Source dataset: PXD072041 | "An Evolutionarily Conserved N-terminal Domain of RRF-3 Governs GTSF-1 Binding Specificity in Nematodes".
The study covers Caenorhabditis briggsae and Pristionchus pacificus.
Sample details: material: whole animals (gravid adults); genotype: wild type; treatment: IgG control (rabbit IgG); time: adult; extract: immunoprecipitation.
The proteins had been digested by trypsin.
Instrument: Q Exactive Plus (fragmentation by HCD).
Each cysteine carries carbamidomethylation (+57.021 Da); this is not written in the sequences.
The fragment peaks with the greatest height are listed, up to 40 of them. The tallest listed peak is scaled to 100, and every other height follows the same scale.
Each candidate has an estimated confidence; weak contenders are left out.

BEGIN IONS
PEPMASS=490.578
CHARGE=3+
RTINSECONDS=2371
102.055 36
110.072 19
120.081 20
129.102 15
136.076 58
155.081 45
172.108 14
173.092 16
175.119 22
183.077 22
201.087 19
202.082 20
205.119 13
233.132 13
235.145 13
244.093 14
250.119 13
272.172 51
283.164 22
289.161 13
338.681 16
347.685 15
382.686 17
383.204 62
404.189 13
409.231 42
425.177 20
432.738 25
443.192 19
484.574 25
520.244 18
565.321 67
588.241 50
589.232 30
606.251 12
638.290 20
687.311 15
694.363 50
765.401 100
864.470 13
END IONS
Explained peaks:
175.119,y1 +R
272.172,y2 +P
409.231,y3 +H
205.119,y3(2+)
565.321,y5 +GV
283.164,y5(2+)
694.363,y6 +E
347.685,y6(2+)
765.401,y7 +A
383.204,y7(2+)
864.470,y8 +V
432.738,y8(2+)
443.192,b4
606.251,b5 +Y
338.681,y6-18(2+)
183.077,b2-17
425.177,b4-18
588.241,b5-18
687.311,b6-18
172.108,a2
484.574,precursor-18(3+)
173.092,internal AE-28
201.087,internal AE
244.093,internal EN
102.055,immonium E
110.072,immonium H
136.076,immonium Y
Best match: QAENYVAEGVHPR (high, 99%)
Monoisotopic mass: 1468.7059 Da
Cleavages seen: 8 of 12
Taxon: Pristionchus pacificus
Observed mass: 1468.712 Da
Order not fixed by the main ion series: Q1-N4, G9-V10